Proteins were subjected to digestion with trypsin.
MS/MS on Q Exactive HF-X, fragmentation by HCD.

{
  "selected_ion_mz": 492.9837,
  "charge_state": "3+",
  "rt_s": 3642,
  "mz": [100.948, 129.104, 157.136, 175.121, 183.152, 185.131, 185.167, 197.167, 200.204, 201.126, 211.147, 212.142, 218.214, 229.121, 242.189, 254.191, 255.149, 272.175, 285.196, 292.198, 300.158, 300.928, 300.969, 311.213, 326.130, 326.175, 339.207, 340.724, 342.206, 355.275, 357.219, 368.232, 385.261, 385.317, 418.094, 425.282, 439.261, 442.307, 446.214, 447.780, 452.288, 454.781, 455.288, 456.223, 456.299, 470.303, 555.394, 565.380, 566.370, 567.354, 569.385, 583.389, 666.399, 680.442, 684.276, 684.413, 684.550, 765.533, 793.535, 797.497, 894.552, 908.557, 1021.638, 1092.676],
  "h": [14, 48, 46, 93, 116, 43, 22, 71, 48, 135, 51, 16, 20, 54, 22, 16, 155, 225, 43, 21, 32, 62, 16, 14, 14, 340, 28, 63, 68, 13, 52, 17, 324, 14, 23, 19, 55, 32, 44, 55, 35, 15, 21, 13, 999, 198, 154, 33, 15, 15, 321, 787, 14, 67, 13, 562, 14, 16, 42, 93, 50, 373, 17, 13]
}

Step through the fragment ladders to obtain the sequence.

The precursor, m/z 492.9837 with charge state 3+, has neutral mass 1475.929 Da.

From the C-terminus, the y series, with water plus one proton (19.018) as its origin:
y1 175.121: +156.103 = R
y2 272.175: +97.054 = P
y3 385.261: +113.086 = L/I
y4 456.299: +71.038 = A
y5 569.385: +113.086 = L/I
y6 684.413: +115.028 = D
y7 797.497: +113.084 = L/I
y8 894.552: +97.055 = P
Going from the last y ion to the whole peptide (MH+): 582.38 = an unassigned stretch

The b ions, taken from the N-terminus, build up from a proton (1.007):
b2 242.189: +241.182 = tentatively K + L/I, order unknown
b3 357.219: +115.030 = D
b4 470.303: +113.084 = L/I
b5 583.389: +113.086 = L/I
b6 680.442: +97.053 = P
b7 793.535: +113.093 = L/I
b8 908.557: +115.022 = D
b9 1021.638: +113.081 = L/I
b10 1092.676: +71.038 = A
Remaining mass between the last b ion and MH+ - H2O: 366.25 = an unassigned stretch

Sequence with mass gaps: <gap 241.182>DLLPLDLALPR. I and L are not distinguished.

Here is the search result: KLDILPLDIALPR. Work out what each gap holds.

Gap 241.182 -> KL (241.179)
Whole peptide: calculated 1475.908 Da, measured 1475.929.

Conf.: firm
Peak labels: y4 = 456.299 | b5 = 583.389 | y6 = 684.413 | b8 = 908.557 | internal-PLD = 326.175 | y3 = 385.261 | y5 = 569.385 | y2 = 272.175 | b4 = 470.303 | y2-17 = 255.149 | a5 = 555.394 | internal-LD-28 = 201.126 | internal-LP-28 = 183.152 | y1 = 175.121 | y7 = 797.497 | internal-LDI = 342.206 | b6 = 680.442 | b6^2 = 340.724 | y8^2 = 447.780 | y8-17^2 = 439.261 | internal-LD = 229.121 | b3 = 357.219 | internal-LP = 211.147 | y8 = 894.552 | internal-IA-28 = 157.136 | y5^2 = 285.196 | internal-IA = 185.131 | b7 = 793.535 | b4-18 = 452.288 | b5-18 = 565.380 | internal-DIA = 300.158 | a4 = 442.307 | b3-18 = 339.207 | b2 = 242.189 | b5^2 = 292.198 | internal-LDIL = 455.288 | y3-17 = 368.232 | b9 = 1021.638 | a7 = 765.533 | b8^2 = 454.781 | y6-18 = 666.399 | b10 = 1092.676